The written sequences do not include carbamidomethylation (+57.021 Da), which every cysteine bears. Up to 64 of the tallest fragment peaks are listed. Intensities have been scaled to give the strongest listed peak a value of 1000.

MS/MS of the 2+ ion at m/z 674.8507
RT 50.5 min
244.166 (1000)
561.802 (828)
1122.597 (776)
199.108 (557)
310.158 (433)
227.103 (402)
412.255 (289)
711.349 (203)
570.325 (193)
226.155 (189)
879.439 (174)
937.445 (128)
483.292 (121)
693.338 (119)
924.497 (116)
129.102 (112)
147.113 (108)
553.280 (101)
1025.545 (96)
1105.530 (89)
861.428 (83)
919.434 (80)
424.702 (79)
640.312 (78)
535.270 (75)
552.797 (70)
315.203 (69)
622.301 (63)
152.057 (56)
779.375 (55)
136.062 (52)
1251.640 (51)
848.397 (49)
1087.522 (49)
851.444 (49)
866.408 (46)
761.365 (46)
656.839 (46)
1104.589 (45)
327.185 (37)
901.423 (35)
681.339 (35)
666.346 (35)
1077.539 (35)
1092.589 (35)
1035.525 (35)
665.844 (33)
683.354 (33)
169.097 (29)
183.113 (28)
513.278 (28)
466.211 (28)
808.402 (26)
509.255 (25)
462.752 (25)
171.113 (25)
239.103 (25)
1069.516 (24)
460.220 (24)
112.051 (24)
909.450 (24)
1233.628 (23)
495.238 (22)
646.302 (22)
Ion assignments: y1 (147.11); y2 (244.17); y3 (315.20); y4 (412.26); y5 (483.29); y6 (570.33); y7 (924.50); y7^2+ (462.75); y8 (1025.55); y8^2+ (513.28); y9 (1122.60); y9^2+ (561.80); y10 (1251.64); b2 (227.10); b5 (779.38); b6 (866.41); b7 (937.45); b9 (1105.53); y1-H2O (129.10); y2-H2O (226.16); y9-H2O (1104.59); y9-H2O^2+ (552.80); y10-H2O (1233.63); b5-H2O (761.37); b6-H2O (848.40); b6-H2O^2+ (424.70); b7-H2O (919.43); b7-H2O^2+ (460.22); b9-H2O (1087.52); a2 (199.11); a7 (909.45); a9 (1077.54); prec-H2O^2+ (665.84); internal AP (169.10); internal PTK(+226.08)-H2O (535.27); internal PTK(+226.08) (553.28); internal PTK(+226.08)S (640.31); internal PTK(+226.08)SA (711.35); internal PTK(+226.08)SAP (808.40); prec-H2O^2+ M+1 (666.35)
Leading candidate: PEPTK(+226.08)SAPAPK
Estimated confidence: 90%
Lower-ranked matches: none
Mods: biotinylation on K5
Calculated monoisotopic mass: 1347.6857 Da
Bond coverage: 10 of 10
Protein match: Histone H2B type 1-M (H2bc14, P10854)
Position in protein: 2-12
Organism: Mus musculus
Precursor neutral mass: 1347.687 Da
Order not fixed by the main ion series: none

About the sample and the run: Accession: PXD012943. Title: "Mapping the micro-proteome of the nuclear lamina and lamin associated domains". Taxon: Mus musculus. Proximity labelling (BioID with BioSITe peptide enrichment) in mouse fibroblasts maps proteins at the nuclear lamina and lamin-associated domains (LADs). Cells expressing BirA-m6A-tracer with DD-Dam-LMNB1 were grown with or without shield-1 ligand, and compared with LAP2β-BioID and BirA-m6A-tracer-only controls. enzyme=trypsin. Acquisition: HCD on LTQ Orbitrap.